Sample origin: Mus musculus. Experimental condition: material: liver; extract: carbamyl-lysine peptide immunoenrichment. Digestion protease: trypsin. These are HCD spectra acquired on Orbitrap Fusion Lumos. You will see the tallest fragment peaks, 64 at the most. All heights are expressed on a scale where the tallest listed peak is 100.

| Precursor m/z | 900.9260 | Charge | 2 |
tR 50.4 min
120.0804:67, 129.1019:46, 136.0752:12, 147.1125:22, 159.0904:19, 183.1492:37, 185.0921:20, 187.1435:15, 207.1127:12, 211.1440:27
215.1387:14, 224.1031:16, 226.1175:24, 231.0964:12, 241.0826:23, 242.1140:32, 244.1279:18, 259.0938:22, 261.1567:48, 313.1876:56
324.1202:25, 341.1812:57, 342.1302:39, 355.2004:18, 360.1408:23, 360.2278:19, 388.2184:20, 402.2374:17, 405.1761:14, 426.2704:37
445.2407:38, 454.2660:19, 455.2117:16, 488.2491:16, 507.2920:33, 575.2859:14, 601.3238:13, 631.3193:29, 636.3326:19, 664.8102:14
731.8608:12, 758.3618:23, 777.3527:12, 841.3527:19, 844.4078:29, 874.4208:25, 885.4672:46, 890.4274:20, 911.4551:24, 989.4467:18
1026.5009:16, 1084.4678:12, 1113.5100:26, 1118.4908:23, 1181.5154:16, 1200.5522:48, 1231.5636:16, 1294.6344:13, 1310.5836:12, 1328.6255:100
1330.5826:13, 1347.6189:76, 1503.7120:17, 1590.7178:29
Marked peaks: {"y1-H2O+": 129.1019, "y1+": 147.1125, "imm. W": 159.0904, "int. PGS-H2O": 224.1031, "a2+": 231.0964, "b2-H2O+": 241.0826, "int. PGS": 242.1140, "b2+": 259.0938, "b3-H2O+": 342.1302, "b3+": 360.1408, "y4+": 388.2184, "y5+": 445.2407, "b4-H2O+": 455.2117, "y6+": 631.3193, "y12++": 664.8102, "y8+": 874.4208, "y9+": 989.4467, "y10+": 1118.4908, "y11+": 1231.5636, "y12+": 1328.6255}
Likeliest peptide: EETLPLEDGWWGPGSK
Estimated confidence: 99%
Competing matches: -
Modifications: none
Elemental formula: C82H117N19O27
Calculated monoisotopic mass: 1799.8366 Da
Precursor error: +0.5 ppm
Matched intensity: 33%
Bonds covered: 11 of 15
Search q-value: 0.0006
From protein: Epoxide hydrolase 1 (Ephx1, Q9D379)
Protein positions: 24-39
Taxon: Mus musculus
Neutral mass: 1799.837 Da
Residues whose order the peaks leave open: G9-W10, P13-S15